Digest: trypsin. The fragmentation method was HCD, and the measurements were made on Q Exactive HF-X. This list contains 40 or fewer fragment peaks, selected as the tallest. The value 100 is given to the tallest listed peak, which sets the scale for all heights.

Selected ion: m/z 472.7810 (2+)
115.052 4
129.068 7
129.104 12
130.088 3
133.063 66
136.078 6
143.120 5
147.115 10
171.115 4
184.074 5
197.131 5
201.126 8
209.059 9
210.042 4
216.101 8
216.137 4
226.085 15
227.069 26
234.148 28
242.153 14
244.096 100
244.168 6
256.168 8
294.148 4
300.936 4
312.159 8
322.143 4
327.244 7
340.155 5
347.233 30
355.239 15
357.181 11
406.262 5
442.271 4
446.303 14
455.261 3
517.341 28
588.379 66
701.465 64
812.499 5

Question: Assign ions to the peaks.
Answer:
mz,ion
147.115,y1 +K
234.148,y2 +S
347.233,y3 +L
446.303,y4 +V
517.341,y5 +A
588.379,y6 +A
701.465,y7 +L
244.096,b2 +DQ
357.181,b3 +L
129.104,y1-H2O
130.088,y1-NH3
216.137,y2-H2O
812.499,y8-NH3
406.262,y8-H2O 2+
226.085,b2-H2O
227.069,b2-NH3
340.155,b3-NH3
216.101,a2
143.120,int(AV-CO)
171.115,int(AV)
201.126,int(LS)
242.153,int(QL)
256.168,int(LAA)
355.239,int(LAAV)

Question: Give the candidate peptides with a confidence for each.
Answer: {"DQLAAVLSK": "confident, 99%"}

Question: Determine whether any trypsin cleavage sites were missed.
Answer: Missed sites: 0.

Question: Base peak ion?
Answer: m/z: 244.096 | Ion: b2 | Description: the first 2 residues (DQ), charge 1+